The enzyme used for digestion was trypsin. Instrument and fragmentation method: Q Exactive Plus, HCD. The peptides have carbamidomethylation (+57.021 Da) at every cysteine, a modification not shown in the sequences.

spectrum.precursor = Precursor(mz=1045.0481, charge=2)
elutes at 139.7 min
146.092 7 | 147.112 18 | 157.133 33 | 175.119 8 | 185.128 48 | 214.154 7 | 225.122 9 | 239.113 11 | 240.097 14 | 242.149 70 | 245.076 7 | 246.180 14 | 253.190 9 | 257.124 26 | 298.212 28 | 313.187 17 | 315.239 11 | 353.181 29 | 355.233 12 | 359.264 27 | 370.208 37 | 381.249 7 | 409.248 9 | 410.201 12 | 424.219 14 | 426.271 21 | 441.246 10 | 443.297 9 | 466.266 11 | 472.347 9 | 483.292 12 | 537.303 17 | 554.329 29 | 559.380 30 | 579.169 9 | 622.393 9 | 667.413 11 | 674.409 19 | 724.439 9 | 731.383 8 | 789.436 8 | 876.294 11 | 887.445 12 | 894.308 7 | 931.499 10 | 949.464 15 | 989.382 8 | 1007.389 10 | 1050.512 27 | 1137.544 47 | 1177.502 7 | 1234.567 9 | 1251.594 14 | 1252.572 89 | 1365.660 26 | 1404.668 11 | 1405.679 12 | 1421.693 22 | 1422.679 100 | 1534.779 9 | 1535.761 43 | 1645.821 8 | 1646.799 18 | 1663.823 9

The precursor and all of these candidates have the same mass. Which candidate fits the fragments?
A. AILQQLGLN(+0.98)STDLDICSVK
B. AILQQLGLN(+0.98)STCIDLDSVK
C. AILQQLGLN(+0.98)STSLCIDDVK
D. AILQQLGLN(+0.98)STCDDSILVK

Option D. Per candidate, the matched b and y ions number 16 for A, 17 for B, 16 for C and 21 for D.

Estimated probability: 98%
Peak labels:
147.11  y1
157.13  a2
185.13  b2
214.15  internal LQ-CO
242.15  internal LQ
246.18  y2
257.12  internal QQ
298.21  b3
355.23  internal ILQ
359.26  y3
370.21  internal LQQ
409.25  b4-NH3
426.27  b4
472.35  y4
483.29  internal ILQQ
537.30  b5-NH3
554.33  b5
559.38  y5
667.41  b6
674.41  y6
724.44  b7
789.44  y7
887.45  y16-H2O++
949.46  y8
1050.51  y9
1137.54  y10
1234.57  y11-H2O
1252.57  y11
1365.66  y12
1404.67  y13-H2O
1405.68  y13-H2O iso1
1422.68  y13
1535.76  y14
1645.82  y15-H2O
1646.80  y15-NH3
1663.82  y15